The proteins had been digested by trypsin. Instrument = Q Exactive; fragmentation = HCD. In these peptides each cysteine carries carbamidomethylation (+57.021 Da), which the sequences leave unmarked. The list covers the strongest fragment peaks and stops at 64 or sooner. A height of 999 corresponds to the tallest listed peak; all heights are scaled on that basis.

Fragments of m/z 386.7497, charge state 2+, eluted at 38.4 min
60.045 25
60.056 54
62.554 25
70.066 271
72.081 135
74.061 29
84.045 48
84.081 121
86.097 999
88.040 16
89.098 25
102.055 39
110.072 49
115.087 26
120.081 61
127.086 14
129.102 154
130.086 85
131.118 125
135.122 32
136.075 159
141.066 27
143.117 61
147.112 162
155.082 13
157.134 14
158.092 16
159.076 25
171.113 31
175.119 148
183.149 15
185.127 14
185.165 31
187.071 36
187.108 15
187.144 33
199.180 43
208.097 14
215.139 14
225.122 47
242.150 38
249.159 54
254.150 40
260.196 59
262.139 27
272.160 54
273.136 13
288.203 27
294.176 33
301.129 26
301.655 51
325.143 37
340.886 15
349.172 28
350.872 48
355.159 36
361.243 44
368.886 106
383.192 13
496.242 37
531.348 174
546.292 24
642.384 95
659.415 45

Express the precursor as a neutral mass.
A neutral mass of 771.485 Da follows from (m/z − 1.00728) × 2.

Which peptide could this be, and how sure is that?
1. LQGLTLK 0.95

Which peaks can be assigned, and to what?
- 147.112: y1 +K
- 260.196: y2 +L
- 361.243: y3 +T
- 531.348: y5 +GL
- 659.415: y6 +Q
- 242.150: b2 +LQ
- 129.102: y1-H2O
- 130.086: y1-NH3
- 642.384: y6-NH3
- 225.122: b2-NH3
- 254.150: GLT-H2O internal
- 272.160: GLT internal
- 74.061: imm. T
- 84.045: imm. Q-NH3
- 84.081: imm. K-NH3
- 86.097: imm. L/I